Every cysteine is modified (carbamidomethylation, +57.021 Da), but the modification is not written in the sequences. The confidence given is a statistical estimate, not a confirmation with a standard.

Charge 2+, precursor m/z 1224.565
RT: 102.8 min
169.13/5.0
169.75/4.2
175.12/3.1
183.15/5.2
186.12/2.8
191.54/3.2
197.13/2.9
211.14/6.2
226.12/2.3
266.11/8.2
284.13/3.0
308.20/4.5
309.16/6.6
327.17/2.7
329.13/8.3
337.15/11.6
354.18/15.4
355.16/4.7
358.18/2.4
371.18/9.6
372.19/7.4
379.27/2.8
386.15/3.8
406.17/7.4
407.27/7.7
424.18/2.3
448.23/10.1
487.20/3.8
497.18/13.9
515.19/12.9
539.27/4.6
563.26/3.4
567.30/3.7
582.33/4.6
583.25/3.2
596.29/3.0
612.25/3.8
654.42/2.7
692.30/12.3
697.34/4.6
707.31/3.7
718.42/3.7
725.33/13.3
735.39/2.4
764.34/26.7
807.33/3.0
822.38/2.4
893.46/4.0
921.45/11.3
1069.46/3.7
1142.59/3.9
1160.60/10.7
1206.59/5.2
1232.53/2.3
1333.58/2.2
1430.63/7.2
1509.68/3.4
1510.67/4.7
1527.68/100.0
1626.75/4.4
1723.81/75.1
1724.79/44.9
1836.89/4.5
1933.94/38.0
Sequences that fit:
#1 EGPACPLPVPPTYYVDEDCLR (confident, 99%)
Mods: only the fixed ones | Formula: C108H162N26O35S2 | Theoretical neutral mass: 2447.1137 Da | Intensity explained: 77% | Bond coverage: 16 of 20 | Taxon: Bombyx mori | Precursor neutral mass: 2447.115 Da
Annotated peaks:
169.13  int(PV-28)
175.12  y1
183.15  int(PL-28)
197.13  int(PV)
211.14  int(PL)
226.12  int(GPA)
266.11  b3-18
284.13  b3
308.20  int(PLP)
327.17  a4
329.13  int(PAC)
337.15  b4-18
355.16  b4
371.18  int(CPL)
386.15  int(GPAC)
407.27  int(PLPV)
448.23  y3
487.20  a5
497.18  b5-18
515.19  b5
539.27  int(PACPL)
563.26  y4
612.25  b6
692.30  y5
697.34  a7
707.31  b7-18
725.33  b7
764.34  y12(2+)
807.33  y6
822.38  b8
893.46  a9
921.45  b9
1069.46  y8
1232.53  y9
1333.58  y10
1430.63  y11
1509.68  y12-18
1510.67  y12-17
1527.68  y12
1626.75  y13
1723.81  y14
1836.89  y15
1933.94  y16

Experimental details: Biological source: Bombyx mori. The enzyme used for digestion was trypsin. Fragmentation: HCD; instrument: Orbitrap Exploris 480.